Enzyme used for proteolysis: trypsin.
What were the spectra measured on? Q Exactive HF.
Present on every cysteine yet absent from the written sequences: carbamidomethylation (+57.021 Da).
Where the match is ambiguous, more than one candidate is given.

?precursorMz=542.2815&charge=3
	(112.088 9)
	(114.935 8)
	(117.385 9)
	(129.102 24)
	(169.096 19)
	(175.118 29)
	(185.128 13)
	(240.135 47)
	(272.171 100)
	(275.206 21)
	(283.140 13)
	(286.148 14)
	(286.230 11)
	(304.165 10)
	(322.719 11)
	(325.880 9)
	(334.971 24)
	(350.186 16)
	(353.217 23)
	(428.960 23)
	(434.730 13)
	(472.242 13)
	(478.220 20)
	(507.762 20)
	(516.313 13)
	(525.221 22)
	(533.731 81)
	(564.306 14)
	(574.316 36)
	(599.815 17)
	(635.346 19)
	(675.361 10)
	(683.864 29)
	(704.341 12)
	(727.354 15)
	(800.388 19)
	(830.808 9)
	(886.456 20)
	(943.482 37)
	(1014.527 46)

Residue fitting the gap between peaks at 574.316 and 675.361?
The spacing comes out at 101.045. That corresponds to threonine (T), residue mass 101.048.

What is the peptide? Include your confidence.
* GSNPAALAGPNTPSDKK, secure, 99%

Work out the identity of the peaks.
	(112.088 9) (?)
	(114.935 8) (?)
	(117.385 9) (?)
	(129.102 24) (y1-H2O)
	(169.096 19) (?)
	(175.118 29) (?)
	(185.128 13) (?)
	(240.135 47) (internal PAA)
	(272.171 100) (?)
	(275.206 21) (y2)
	(283.140 13) (internal NPA)
	(286.148 14) (?)
	(286.230 11) (?)
	(304.165 10) (?)
	(322.719 11) (?)
	(325.880 9) (?)
	(334.971 24) (?)
	(350.186 16) (?)
	(353.217 23) (internal PAAL)
	(428.960 23) (?)
	(434.730 13) (y8-H2O^2+)
	(472.242 13) (y9^2+)
	(478.220 20) (?)
	(507.762 20) (y10^2+)
	(516.313 13) (?)
	(525.221 22) (?)
	(533.731 81) (?)
	(564.306 14) (y11^2+)
	(574.316 36) (y5)
	(599.815 17) (y12^2+)
	(635.346 19) (y13^2+)
	(675.361 10) (y6)
	(683.864 29) (y14^2+)
	(704.341 12) (?)
	(727.354 15) (?)
	(800.388 19) (?)
	(830.808 9) (?)
	(886.456 20) (y8)
	(943.482 37) (y9)
	(1014.527 46) (y10)

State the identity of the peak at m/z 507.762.
m/z 507.762 is labelled y10^2+, which refers to the last 10 residues (AGPNTPSDKK), charge 2+.

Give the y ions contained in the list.
y2, y5, y6, y8, y9, y10, y11, y12, y13 and y14.

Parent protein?
Peptidoglycan glycosyltransferase (Penicillin-binding proteins 1A and 1B) (BATR1942_09020, A0ABN3ZBA4), residues 670 to 686.